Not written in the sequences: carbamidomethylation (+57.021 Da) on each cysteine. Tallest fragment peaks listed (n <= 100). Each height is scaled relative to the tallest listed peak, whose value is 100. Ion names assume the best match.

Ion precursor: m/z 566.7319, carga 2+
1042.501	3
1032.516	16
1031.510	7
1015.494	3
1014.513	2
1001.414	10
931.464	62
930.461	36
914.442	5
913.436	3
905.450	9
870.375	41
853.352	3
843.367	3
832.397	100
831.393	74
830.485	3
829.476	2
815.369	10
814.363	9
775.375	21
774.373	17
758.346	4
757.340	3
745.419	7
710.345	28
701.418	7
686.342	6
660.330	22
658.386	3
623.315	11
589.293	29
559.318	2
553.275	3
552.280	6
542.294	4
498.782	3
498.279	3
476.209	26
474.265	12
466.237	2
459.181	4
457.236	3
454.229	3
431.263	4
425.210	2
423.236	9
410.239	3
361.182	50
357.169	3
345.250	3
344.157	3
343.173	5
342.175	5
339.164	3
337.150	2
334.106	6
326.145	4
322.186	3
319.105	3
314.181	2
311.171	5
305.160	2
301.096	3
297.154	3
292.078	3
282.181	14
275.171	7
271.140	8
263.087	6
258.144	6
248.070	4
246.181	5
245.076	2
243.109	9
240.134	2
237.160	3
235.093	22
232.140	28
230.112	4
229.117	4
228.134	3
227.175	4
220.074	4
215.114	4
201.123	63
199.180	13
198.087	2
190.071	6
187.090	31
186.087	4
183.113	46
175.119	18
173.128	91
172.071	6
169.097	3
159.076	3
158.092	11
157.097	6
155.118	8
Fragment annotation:
175.12	y1 +R
322.19	y2 +F
423.24	y3 +T
552.28	y4 +E
623.32	y5 +A
710.35	y6 +S
870.38	y7 +C
1001.41	y8 +M
263.09	b2 +MM
158.09	y1-NH3
305.16	y2-NH3
853.35	y7-NH3
245.08	b2-H2O
235.09	a2
ID: MMCSAETFR (0.90)
PTMs: only the fixed ones; Error: -1.7 ppm; Matched intensity: 14%; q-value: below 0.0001; Source protein: Histone deacetylase family protein (SPO3195, Q5LNK8); Organism: Ruegeria pomeroyi; Observed mass: 1131.449 Da
Probably mixed in: VTVGNALDEGR (2+, m/z 565.79): b2 201.12, y2 232.14, y3 361.18, y4 476.21, b6 542.29, y5 589.29, y6 660.33, y7 774.37, y8 831.39, y9 930.46, y10 1031.51

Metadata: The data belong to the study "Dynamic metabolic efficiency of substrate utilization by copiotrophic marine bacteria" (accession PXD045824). The study covers Alteromonas macleodii and Ruegeria pomeroyi DSS-3. The enzyme used for digestion was trypsin. Note that the instrument was Orbitrap Fusion.